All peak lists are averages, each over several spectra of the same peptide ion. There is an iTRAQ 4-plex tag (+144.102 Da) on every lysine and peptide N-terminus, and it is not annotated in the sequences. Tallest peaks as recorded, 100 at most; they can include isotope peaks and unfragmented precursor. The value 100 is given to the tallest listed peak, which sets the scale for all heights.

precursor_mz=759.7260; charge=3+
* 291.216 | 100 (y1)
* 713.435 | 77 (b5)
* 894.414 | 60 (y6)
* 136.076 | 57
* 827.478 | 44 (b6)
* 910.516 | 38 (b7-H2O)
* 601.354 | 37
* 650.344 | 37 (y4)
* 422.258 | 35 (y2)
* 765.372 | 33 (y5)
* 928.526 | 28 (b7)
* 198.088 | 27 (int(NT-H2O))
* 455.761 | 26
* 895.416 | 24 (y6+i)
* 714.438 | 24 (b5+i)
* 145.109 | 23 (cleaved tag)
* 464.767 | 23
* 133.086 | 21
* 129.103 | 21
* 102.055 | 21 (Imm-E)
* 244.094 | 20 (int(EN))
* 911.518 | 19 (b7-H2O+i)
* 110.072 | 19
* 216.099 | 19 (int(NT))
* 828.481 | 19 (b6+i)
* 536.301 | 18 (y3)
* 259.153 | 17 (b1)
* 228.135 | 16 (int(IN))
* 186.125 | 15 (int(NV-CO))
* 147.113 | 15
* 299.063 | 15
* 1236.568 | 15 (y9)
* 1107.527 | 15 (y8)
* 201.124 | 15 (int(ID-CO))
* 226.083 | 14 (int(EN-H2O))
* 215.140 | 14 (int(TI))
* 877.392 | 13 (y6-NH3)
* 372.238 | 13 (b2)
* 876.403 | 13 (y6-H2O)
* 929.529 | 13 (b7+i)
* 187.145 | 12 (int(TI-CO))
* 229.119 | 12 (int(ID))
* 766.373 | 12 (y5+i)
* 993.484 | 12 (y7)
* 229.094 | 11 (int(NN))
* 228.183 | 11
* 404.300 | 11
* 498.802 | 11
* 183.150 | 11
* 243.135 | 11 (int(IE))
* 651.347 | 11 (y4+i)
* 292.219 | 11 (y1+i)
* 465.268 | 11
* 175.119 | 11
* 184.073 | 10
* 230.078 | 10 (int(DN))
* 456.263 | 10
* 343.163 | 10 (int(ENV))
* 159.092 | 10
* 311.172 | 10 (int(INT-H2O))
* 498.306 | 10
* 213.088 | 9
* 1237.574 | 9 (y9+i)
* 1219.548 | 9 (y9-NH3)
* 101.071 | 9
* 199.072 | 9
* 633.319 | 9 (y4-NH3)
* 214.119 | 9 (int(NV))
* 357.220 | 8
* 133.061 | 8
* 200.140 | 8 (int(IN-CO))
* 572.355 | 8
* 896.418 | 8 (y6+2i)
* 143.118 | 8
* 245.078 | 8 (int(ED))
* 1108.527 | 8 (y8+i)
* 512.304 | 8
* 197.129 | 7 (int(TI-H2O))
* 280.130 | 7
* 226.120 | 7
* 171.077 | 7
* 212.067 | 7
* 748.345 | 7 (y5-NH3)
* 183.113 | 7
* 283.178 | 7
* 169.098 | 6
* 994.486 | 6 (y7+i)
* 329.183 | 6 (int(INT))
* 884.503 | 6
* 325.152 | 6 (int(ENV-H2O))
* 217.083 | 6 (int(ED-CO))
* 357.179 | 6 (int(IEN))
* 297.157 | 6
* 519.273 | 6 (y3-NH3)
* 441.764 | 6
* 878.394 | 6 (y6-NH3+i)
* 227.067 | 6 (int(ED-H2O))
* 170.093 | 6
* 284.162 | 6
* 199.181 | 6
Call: NIDIINTIENVEDNNMK
P(correct): 0.99
Mods: only the fixed ones; Elemental formula: C90[13C]6H161N25[15N]2O34S; Bonds covered: 14 of 16; Stretches of unproven order: D3-I5

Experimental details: Species sampled: Plasmodium falciparum. Fragmentation type: HCD.